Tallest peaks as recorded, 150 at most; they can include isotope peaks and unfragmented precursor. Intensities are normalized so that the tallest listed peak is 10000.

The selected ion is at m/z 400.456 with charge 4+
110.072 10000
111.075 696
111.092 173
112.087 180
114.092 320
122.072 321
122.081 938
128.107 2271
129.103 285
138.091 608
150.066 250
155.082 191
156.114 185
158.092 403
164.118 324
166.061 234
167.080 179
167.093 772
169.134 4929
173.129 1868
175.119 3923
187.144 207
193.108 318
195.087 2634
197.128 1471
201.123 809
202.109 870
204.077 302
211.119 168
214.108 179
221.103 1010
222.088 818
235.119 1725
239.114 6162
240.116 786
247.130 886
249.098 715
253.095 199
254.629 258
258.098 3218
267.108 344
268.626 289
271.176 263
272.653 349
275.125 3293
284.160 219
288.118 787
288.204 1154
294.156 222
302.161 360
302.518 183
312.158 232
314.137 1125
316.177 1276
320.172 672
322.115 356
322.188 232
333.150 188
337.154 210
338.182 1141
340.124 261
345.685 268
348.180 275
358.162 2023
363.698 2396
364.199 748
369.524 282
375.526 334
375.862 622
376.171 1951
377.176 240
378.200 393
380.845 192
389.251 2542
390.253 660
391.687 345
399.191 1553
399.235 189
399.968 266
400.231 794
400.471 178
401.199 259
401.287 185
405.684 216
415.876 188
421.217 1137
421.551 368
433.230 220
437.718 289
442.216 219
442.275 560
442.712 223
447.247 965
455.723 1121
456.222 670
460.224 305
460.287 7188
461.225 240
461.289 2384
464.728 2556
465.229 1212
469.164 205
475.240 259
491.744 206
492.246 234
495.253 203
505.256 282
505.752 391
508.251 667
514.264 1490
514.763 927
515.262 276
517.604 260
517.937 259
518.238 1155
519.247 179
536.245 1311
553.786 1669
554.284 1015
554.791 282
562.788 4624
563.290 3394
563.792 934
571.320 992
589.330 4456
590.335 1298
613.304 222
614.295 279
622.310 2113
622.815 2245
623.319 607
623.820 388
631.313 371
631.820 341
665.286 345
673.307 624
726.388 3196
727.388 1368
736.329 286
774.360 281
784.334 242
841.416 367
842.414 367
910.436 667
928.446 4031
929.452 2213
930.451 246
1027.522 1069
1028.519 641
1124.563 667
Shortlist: {"VTHHPVSDHEATLR": "99%"}
Modifications: none
Elemental formula: C68H107N23O22
Theoretical neutral mass: 1597.7961 Da
Observed mass: 1597.795 Da
Assignments:
  175.119 y1
  288.204 y2
  389.251 y3
  460.287 y4
  589.330 y5
  726.388 y6
  363.698 y6^2
  841.416 y7
  421.217 y7^2
  928.446 y8
  464.728 y8^2
  1027.522 y9
  514.264 y9^2
  1124.563 y10
  562.788 y10^2
  375.526 y10^3
  631.313 y11^2
  201.123 b2
  338.182 b3
  475.240 b4
  158.092 y1-17
  271.176 y2-17
  442.275 y4-18
  571.320 y5-18
  910.436 y8-18
  455.723 y8-18^2
  505.256 y9-18^2
  553.786 y10-18^2
  622.310 y11-18^2
  320.172 b3-18
  173.129 a2
  447.247 a4
  169.134 internal PV-28
  197.128 internal PV
  211.119 internal TH-28
  221.103 internal TH-18
  235.119 internal HP
  239.114 internal TH
  247.130 internal HH-28
  249.098 internal HE-18
  253.095 internal DH
  267.108 internal HE
  275.125 internal HH
  284.160 internal PVS
  322.115 internal SDH-18
  340.124 internal SDH
  358.162 internal THH-18
  376.171 internal THH
  399.191 internal PVSD
  469.164 internal SDHE
  536.245 internal PVSDH
  665.286 internal PVSDHE
  110.072 H immonium
  112.087 R-17 immonium
  111.075 H immonium M+1
  240.116 internal TH M+1
  364.199 y6^2 M+1
  377.176 internal THH M+1
  390.253 y3 M+1
  456.222 y8-18^2 M+1
  461.289 y4 M+1
  465.229 y8^2 M+1
  514.763 y9^2 M+1
  515.262 y9^2 M+2
  554.284 y10-18^2 M+1
  554.791 y10-18^2 M+2
  563.290 y10^2 M+1
  563.792 y10^2 M+2
  590.335 y5 M+1
  622.815 y11-18^2 M+1
  623.319 y11-18^2 M+2
  623.820 y11-18^2 M+3
  631.820 y11^2 M+1
  727.388 y6 M+1
  842.414 y7 M+1
  929.452 y8 M+1
  930.451 y8 M+2
  1028.519 y9 M+1

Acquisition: The sample originates from Homo sapiens. The method of fragmentation was HCD.